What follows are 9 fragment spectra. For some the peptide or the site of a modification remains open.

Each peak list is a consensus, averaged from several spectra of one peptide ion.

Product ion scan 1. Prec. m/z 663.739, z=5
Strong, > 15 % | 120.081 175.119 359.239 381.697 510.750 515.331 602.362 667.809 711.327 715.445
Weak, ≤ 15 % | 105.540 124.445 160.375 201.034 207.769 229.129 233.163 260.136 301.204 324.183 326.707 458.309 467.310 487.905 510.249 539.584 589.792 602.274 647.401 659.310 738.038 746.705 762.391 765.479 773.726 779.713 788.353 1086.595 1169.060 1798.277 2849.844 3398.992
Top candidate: (itraq4)-DK(itraq4)DDQEWESTS(ph)PPK(itraq4)PTVFISGVIAR (65%); (itraq4)-DK(itraq4)DDQEWESTSPPK(itraq4)PT(ph)VFISGVIAR (25%); (itraq4)-DK(itraq4)DDQEWEST(ph)SPPK(itraq4)PTVFISGVIAR (5%)
Ion assignments (top candidate):
imm F	120.081
y1	175.119
y2-NH3	229.129
b1	260.136
b3^2+	324.183
y3	359.239
b4^2+	381.697
y4	458.309
PPK(itraq4) internal	467.310
b6^2+	510.249
y5	515.331
y6	602.362
b8^2+	667.809
b9^2+	711.327
y7	715.445
b4	762.391

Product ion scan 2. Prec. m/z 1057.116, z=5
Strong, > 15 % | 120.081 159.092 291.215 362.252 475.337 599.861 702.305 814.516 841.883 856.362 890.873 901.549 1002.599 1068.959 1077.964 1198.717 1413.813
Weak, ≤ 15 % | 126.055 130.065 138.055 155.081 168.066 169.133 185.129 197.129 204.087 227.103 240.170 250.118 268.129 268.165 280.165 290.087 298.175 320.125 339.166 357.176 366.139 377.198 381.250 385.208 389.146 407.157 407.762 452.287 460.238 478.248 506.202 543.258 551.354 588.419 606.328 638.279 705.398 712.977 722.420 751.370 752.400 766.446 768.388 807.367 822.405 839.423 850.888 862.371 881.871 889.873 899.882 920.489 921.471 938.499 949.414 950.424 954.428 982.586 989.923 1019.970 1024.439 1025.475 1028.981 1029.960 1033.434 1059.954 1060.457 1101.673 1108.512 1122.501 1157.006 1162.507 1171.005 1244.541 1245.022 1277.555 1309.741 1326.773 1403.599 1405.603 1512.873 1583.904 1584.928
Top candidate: (itraq4)-TMTPTYDAHDGS(ph)PLSPTSAWFGDSALSEGNPGILAVSQPVTSPEILAK(itraq4) (98%)
Ion assignments:
imm F	120.081
PG internal	155.081
imm W	159.092
PV-CO internal	169.133
AL internal	185.129
PV internal	197.129
PE internal	227.103
PGI internal	268.165
PLS-H2O internal	280.165
y1	291.215
PLS internal	298.175
FGD internal	320.125
PTSA internal	357.176
y2	362.252
b2	377.198
PGIL internal	381.250
PVTS internal	385.208
FGDS internal	407.157
y6^2+	407.762
PGILA internal	452.287
b3-H2O	460.238
y3	475.337
b3	478.248
WFGD internal	506.202
PTSAW internal	543.258
PGILAV internal	551.354
y4	588.419
y10^2+	599.861
b12-H3PO4^2+	702.305
b14-H3PO4^2+	807.367
y6	814.516
b6	839.423
b15-H3PO4^2+	850.888
b14^2+	856.362
b15-H2O^2+	890.873
b15^2+	899.882
y7	901.549
b7	954.428
y18^2+	982.586
b17-H2O^2+	989.923
y8	1002.599
b8	1025.475
b19-H3PO4^2+	1028.981
b18-H2O^2+	1033.434
b19-H2O^2+	1068.959
b19^2+	1077.964
y9	1101.673
b20^2+	1171.005
y10	1198.717
b21^2+	1244.541
b10	1277.555
y11-NH3	1309.741
y11	1326.773
b12-H3PO4	1403.599
y12	1413.813
y13	1512.873
y14	1583.904
y14 isotope	1584.928

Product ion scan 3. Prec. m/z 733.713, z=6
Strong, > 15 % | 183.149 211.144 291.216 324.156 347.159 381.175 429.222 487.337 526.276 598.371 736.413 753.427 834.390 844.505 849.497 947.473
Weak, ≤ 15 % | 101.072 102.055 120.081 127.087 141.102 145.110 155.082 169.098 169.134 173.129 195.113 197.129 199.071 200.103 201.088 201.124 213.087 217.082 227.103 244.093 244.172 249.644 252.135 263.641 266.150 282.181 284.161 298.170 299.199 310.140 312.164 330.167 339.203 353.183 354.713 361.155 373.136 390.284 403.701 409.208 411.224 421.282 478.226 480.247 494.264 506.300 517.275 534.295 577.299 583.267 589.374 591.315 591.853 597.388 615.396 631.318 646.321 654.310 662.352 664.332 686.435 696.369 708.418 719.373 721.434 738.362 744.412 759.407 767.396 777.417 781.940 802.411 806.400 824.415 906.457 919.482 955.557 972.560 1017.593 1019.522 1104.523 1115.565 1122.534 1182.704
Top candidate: (itraq4)-ASGS(ph)PPLLPAPDPVSLESEPIAEDGALGPPEPIQGTAQPVK(itraq4) (85%); (itraq4)-AS(ph)GSPPLLPAPDPVSLESEPIAEDGALGPPEPIQGTAQPVK(itraq4) (5%)
Ion assignments (top candidate):
imm Q	101.072
imm E	102.055
GP-CO internal	127.087
PA-CO internal	141.102
intact tag	145.110
GP internal	155.082
PA internal	169.098
PV-CO internal	169.134
SL-CO internal	173.129
PL-CO internal	183.149
PP internal	195.113
PV internal	197.129
ES-H2O internal	199.071
AQ internal	200.103
AE internal	201.088
SL internal	201.124
PL internal	211.144
PD internal	213.087
ES internal	217.082
EP internal	227.103
DGA internal	244.093
y3^2+	244.172
GPP internal	252.135
PAP internal	266.150
LPA internal	282.181
PVS internal	284.161
y1	291.216
PDP internal	310.140
PPE internal	324.156
SLE internal	330.167
PIQ internal	339.203
AEDG internal	373.136
PAPD internal	381.175
y2	390.284
PDPV internal	409.208
EPIA internal	411.224
PPLL internal	421.282
b4-H3PO4	429.222
PAPDP internal	478.226
y3	487.337
b5-H3PO4	526.276
PPEPI internal	534.295
PAPDPV internal	577.299
PIAEDG internal	583.267
PPLLPA internal	589.374
y10^2+	591.853
y4-H2O	597.388
y4-NH3	598.371
y4	615.396
PPEPIQ internal	662.352
y5	686.435
b7-H3PO4	736.413
y13^2+	753.427
y14^2+	781.940
a7	806.400
b7	834.390
y7	844.505
b8-H3PO4	849.497
a8	919.482
b8	947.473
y8	972.560
b10-H3PO4	1017.593
b10	1115.565
y10	1182.704

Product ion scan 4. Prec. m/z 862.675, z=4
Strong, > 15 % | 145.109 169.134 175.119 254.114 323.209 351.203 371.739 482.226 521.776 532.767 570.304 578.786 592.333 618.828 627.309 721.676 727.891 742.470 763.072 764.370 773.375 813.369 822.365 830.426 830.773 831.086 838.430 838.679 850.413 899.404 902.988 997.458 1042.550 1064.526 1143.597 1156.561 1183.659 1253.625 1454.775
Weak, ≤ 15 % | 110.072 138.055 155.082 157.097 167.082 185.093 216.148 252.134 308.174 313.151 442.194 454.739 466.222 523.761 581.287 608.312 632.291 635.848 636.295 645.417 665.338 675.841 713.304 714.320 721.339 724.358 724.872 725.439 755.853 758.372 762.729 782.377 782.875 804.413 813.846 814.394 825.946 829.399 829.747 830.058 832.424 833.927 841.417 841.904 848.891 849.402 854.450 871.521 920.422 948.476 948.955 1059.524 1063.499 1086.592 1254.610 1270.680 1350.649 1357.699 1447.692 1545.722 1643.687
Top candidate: (itraq4)-YGGSVGSRSS(ph)PPATDPGPVPSSPSQEPPTK(itraq4)R (60%); (itraq4)-YGGSVGSRS(ph)SPPATDPGPVPSSPSQEPPTK(itraq4)R (15%); (itraq4)-YGGS(ph)VGSRSSPPATDPGPVPSSPSQEPPTK(itraq4)R (15%); (itraq4)-YGGSVGS(ph)RSSPPATDPGPVPSSPSQEPPTK(itraq4)R (10%)
Ion assignments (top candidate):
intact tag	145.109
PG internal	155.082
VG internal	157.097
PS-H2O internal	167.082
y1	175.119
PS internal	185.093
PGP internal	252.134
b1	308.174
PSQ internal	313.151
y4^2+	323.209
PGPV internal	351.203
y5^2+	371.739
PSQE internal	442.194
b8^2+	454.739
PPATD internal	482.226
b10-H3PO4^2+	532.767
b11-H3PO4^2+	581.287
y9^2+	592.333
b5	608.312
y10^2+	635.848
PSQEPP internal	636.295
y4	645.417
b6	665.338
b13^2+	714.320
y5-NH3	725.439
y12^2+	727.891
y5	742.470
b14-H2O^2+	755.853
y21^3+	762.729
y21^3+ isotope	763.072
b15-H3PO4^2+	773.375
b15-H2O^2+	813.369
b15-NH3^2+	813.846
b15^2+	822.365
y14^2+	825.946
b17-H3PO4^2+	850.413
y15^2+	854.450
y6	871.521
b17^2+	899.404
y16^2+	902.988
b19-H3PO4^2+	948.476
b19^2+	997.458
b10-H3PO4	1064.526
y8	1086.592
y21^2+	1143.597
y9	1183.659
y10	1270.680
y12	1454.775
b15-H3PO4	1545.722

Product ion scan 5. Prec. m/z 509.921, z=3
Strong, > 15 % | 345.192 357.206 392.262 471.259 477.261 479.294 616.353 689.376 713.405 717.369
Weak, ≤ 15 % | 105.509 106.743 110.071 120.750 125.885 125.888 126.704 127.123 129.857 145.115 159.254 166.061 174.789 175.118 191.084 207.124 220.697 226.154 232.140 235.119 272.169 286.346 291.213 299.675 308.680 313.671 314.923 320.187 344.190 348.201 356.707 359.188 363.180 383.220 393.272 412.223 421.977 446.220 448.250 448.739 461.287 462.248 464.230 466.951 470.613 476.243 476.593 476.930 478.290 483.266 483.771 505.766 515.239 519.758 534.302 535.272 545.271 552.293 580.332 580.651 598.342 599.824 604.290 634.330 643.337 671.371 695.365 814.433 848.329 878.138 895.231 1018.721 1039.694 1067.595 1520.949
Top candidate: (itraq4)-SMTAS(ph)LPHSTK(itraq4) (99%)
Ion assignments:
imm H	110.071
PH-CO internal	207.124
b1	232.140
PH internal	235.119
y1	291.213
y4-H2O^2+	299.675
y4^2+	308.680
y5-H2O^2+	348.201
y5^2+	357.206
b2	363.180
y2	392.262
y2 isotope	393.272
b3-H2O	446.220
y3-H2O	461.287
b3	464.230
b8-H3PO4^2+	476.243
parent-H3PO4^3+	477.261
y3	479.294
b9-H3PO4^2+	519.758
y9-H3PO4^2+	534.302
y4-H2O	598.342
y10-H3PO4^2+	599.824
b5-H3PO4	604.290
y4	616.353
y5	713.405
b6-H3PO4	717.369
y9-H3PO4	1067.595

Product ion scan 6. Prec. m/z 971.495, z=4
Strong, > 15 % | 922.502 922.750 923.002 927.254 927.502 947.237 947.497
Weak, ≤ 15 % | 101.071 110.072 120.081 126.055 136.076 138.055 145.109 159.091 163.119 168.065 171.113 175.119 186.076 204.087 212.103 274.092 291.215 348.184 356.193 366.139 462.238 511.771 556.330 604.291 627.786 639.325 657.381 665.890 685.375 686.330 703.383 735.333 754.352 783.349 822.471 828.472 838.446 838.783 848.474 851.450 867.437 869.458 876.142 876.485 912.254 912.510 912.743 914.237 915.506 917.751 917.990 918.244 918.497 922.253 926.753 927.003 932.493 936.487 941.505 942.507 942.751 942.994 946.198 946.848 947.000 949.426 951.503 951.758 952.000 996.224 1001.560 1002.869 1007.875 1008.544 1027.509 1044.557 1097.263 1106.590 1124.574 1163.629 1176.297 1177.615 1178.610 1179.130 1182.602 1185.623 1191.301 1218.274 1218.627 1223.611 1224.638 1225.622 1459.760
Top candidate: (itraq4)-S(ph)VSREPS(ph)PILRPNLEGSGLLPRPVFSWSFPTR (60%); (itraq4)-SVS(ph)REPS(ph)PILRPNLEGSGLLPRPVFSWSFPTR (15%); (itraq4)-S(ph)VSREPSPILRPNLEGS(ph)GLLPRPVFSWSFPTR (5%); another sequence or form (20%)
Ion assignments (top candidate):
imm F	120.081
intact tag	145.109
imm W	159.091
y1	175.119
y3-NH3	356.193
b4-H3PO4	556.330
b5-H3PO4	685.375
b5	783.349
y22^3+	838.446
y22^3+ isotope	838.783
y23^3+	876.142
y23^3+ isotope	876.485
y16-NH3^2+	915.506
b15-H3PO4^2+	941.505
y25^3+	946.198
parent-H3PO4^4+	947.000
parent-H3PO4^4+ isotope	947.237
parent-H3PO4^4+ 2nd isotope	947.497
b7-H3PO4	949.426
y18-NH3^2+	1008.544
y8	1027.509
y21^2+	1179.130
y31^3+	1191.301
y10	1223.611
y12-NH3	1459.760

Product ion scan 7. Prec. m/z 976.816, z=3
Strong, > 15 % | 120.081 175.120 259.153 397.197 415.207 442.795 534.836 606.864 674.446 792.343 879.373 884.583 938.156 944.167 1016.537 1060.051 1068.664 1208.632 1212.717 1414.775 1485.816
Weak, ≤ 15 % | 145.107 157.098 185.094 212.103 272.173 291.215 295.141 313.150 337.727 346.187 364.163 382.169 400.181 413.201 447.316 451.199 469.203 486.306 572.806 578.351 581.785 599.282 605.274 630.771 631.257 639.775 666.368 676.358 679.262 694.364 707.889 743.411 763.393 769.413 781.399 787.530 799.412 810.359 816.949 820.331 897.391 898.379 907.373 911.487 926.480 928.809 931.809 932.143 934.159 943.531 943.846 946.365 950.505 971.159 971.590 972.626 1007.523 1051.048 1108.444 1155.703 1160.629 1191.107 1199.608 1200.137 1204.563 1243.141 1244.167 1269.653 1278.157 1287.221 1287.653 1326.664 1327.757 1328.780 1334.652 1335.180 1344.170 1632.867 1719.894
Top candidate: (itraq4)-NSS(ph)PSISPNTSFASDGSPSPLGGIK(itraq4)R (98%)
Ion assignments:
imm F	120.081
intact tag	145.107
PS-CO internal	157.098
y1	175.120
PS internal	185.094
PN internal	212.103
b1	259.153
PNT-H2O internal	295.141
PNT internal	313.150
y5^2+	337.727
b2	346.187
SPNT internal	400.181
b3-H3PO4	415.207
y7^2+	442.795
y2	447.316
y8^2+	486.306
y9^2+	534.836
y10^2+	578.351
b5-H3PO4	599.282
y11^2+	606.864
y5	674.446
b5-H2O	679.262
y13^2+	707.889
y14^2+	743.411
y6	787.530
b6-H2O	792.343
b7-H3PO4	799.412
b6	810.359
y15^2+	816.949
b7-H2O	879.373
y7	884.583
b7	897.391
b7 isotope	898.379
parent-H3PO4^3+	944.167
parent-NH3^3+	971.159
y19-H2O^2+	1007.523
y19^2+	1016.537
y20-H2O^2+	1051.048
y20^2+	1060.051
y9	1068.664
y10	1155.703
y23-NH3^2+	1200.137
y23^2+	1208.632
y11	1212.717
y24-H3PO4^2+	1243.141
y25-H2O^2+	1326.664
y12	1327.757
y12 isotope	1328.780
y13	1414.775
y14	1485.816
y15	1632.867
y16	1719.894

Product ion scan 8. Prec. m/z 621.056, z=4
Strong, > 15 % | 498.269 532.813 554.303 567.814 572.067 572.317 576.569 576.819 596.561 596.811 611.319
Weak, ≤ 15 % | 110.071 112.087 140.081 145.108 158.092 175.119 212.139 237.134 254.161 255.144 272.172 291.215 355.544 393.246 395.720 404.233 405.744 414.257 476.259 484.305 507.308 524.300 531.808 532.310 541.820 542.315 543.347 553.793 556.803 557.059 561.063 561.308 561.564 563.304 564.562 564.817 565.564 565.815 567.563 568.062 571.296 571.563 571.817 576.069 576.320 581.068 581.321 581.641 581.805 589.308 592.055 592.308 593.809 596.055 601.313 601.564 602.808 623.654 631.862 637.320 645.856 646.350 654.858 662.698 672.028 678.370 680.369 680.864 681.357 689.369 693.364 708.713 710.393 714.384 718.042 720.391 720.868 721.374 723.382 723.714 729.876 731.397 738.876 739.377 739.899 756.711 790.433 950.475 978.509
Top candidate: (itraq4)-K(itraq4)GS(ph)GARPAS(ph)PESTPRPGQPR (98%)
Ion assignments:
imm R-NH3	112.087
intact tag	145.108
y1-NH3	158.092
y1	175.119
y2-H2O	254.161
y2-NH3	255.144
y2	272.172
y7-NH3^2+	395.720
y7^2+	404.233
b6-H3PO4^2+	414.257
y9^2+	498.269
b3-H3PO4	543.347
y10-H2O^2+	553.793
y5	554.303
b9-H3PO4^2+	581.805
parent-H3PO4^4+	596.561
parent-H3PO4^4+ isotope	596.811
y11-NH3^2+	602.808
y11^2+	611.319
y14-H3PO4^2+	729.876
y7-NH3	790.433
y9-NH3	978.509

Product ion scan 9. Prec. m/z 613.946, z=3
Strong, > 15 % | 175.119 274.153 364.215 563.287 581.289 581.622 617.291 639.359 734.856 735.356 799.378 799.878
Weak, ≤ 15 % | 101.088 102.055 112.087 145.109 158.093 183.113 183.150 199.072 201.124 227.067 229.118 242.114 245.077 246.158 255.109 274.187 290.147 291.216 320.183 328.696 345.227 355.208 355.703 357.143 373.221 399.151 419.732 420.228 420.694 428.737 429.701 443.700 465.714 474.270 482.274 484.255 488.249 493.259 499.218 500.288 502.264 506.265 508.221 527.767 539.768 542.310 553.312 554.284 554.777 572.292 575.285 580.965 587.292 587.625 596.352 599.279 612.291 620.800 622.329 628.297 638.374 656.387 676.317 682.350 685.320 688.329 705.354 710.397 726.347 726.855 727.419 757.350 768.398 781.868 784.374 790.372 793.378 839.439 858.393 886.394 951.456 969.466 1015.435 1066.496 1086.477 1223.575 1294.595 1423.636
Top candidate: (itraq4)-EVEDAS(ph)EEAPLRDR (99%)
Ion assignments:
imm E	102.055
imm R-NH3	112.087
intact tag	145.109
y1-NH3	158.093
y1	175.119
VE-CO internal	201.124
ED-H2O internal	227.067
VE internal	229.118
ED internal	245.077
a1	246.158
b1	274.153
y2	290.147
y5-NH3^2+	320.183
y5^2+	328.696
a2	345.227
b2-H2O	355.208
y6-NH3^2+	355.703
y6^2+	364.215
b2	373.221
y7-H2O^2+	419.732
y7-NH3^2+	420.228
y7^2+	428.737
a3	474.270
PLRD internal	482.274
b3-H2O	484.255
y8^2+	493.259
b3	502.264
y9-H3PO4^2+	527.767
y4-NH3	542.310
y10-H3PO4^2+	563.287
parent-H3PO4^3+	581.289
parent-H3PO4^3+ isotope	581.622
b4-H2O	599.279
b4	617.291
y11-H3PO4^2+	620.800
y5-H2O	638.374
y5-NH3	639.359
y5	656.387
y12-H3PO4^2+	685.320
b5	688.329
y6-NH3	710.397
b12-H3PO4^2+	726.855
y6	727.419
y13-H3PO4^2+	734.856
y13-H3PO4^2+ isotope	735.356
b6-H3PO4	757.350
b13-H3PO4^2+	784.374
y7-NH3	839.439
b7-H3PO4	886.394
b8-H3PO4	1015.435
b9-H3PO4	1086.477

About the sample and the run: The sample comes from Mus musculus. How were the ions fragmented? By HCD.